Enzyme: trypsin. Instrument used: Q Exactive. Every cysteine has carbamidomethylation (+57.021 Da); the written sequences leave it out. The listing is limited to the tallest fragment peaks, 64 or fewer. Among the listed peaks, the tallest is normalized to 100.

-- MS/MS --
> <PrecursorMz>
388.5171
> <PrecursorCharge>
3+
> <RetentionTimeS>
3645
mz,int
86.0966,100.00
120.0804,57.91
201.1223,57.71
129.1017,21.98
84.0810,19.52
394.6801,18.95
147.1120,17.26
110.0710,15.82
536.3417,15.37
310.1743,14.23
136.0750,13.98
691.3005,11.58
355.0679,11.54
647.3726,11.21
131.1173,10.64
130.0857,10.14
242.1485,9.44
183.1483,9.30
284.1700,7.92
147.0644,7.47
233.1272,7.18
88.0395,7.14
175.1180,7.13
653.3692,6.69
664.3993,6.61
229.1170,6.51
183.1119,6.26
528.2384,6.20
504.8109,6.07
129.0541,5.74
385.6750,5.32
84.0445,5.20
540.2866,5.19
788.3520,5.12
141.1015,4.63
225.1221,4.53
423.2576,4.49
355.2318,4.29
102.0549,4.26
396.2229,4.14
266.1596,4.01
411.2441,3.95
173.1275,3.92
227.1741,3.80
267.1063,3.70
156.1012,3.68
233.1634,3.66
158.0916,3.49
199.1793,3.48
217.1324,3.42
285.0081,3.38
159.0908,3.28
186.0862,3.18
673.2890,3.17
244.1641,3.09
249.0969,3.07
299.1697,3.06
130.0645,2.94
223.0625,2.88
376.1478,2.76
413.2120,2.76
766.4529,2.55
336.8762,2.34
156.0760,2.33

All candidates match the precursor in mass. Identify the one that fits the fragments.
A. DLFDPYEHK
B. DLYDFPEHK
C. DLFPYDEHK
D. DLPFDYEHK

C

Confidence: almost certain, 99%
Assigned peaks:
L/I immonium 86.10
F immonium 120.08
a_2 201.12
y_1-18 129.10
K-17 immonium 84.08
y_6^2 394.68
y_1 147.11
H immonium 110.07
Y immonium 136.08
y_5 691.30
y_1-17 130.09
y_2 284.17
a_1 88.04
b_2 229.12
y_4 528.24
y_6-18^2 385.68
E-18 immonium 84.04
y_6 788.35
E immonium 102.05
y_2-18 266.16
int. EH 267.11
y_5-18 673.29
int. EH-18 249.10
int. PYD 376.15
y_3 413.21